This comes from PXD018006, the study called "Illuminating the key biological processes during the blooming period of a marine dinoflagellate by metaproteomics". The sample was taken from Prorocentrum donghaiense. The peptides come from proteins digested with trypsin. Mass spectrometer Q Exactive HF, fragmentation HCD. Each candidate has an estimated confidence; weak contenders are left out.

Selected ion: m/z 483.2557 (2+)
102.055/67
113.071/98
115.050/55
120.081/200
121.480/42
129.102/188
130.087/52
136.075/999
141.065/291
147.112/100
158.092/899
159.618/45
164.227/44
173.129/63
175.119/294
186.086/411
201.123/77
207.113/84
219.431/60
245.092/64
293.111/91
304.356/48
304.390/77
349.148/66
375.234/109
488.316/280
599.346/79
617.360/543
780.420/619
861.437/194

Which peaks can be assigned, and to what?
102.06 imm. E; 136.08 imm. Y; 158.09 a2; 173.13 internal LS-28; 175.12 y1; 186.09 b2; 201.12 internal LS; 293.11 internal YE; 349.15 b3; 375.23 y3; 488.32 y4; 599.35 y5-18; 617.36 y5; 780.42 y6

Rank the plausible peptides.
- NAYELSLR	99%